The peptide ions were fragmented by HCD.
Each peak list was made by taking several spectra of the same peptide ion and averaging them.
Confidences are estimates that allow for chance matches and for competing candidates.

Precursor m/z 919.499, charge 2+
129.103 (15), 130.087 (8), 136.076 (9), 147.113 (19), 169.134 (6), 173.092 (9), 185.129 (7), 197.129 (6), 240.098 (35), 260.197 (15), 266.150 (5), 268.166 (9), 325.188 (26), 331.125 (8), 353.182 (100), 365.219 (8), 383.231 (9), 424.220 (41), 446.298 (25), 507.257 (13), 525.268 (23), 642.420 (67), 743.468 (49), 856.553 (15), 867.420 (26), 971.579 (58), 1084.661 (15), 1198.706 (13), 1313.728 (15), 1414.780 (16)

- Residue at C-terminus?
  The residue is lysine (K).

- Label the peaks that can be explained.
  m/z 147.113: y1
m/z 260.197: y2
m/z 446.298: y4
m/z 642.420: y6
m/z 743.468: y7
m/z 856.553: y8
m/z 971.579: y9
m/z 1084.661: y10
m/z 1198.706: y11
m/z 1313.728: y12
m/z 1414.780: y13
m/z 240.098: b2
m/z 353.182: b3
m/z 424.220: b4
m/z 525.268: b5
m/z 867.420: b8
m/z 129.103: y1-H2O
m/z 130.087: y1-NH3
m/z 507.257: b5-H2O
m/z 325.188: a3
m/z 169.134: PV-CO internal
m/z 173.092: AT internal
m/z 185.129: LA internal
m/z 197.129: PV internal
m/z 331.125: TDN internal
m/z 383.231: PVSV internal

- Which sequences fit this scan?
  #1 Q[Gln->pyro-Glu]QLATDNIDITPVSVIK 0.99

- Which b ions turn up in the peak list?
  b2, b3, b4, b5 and b8.

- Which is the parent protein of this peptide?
  Ribokinase (rbsK, P0A9J6), residues 75 to 91.

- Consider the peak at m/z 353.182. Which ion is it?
  The signal at m/z 353.182 is annotated b3: the first 3 residues (QQL), charge 1+.

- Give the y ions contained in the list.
  y1, y2, y4, y6, y7, y8, y9, y10, y11, y12 and y13.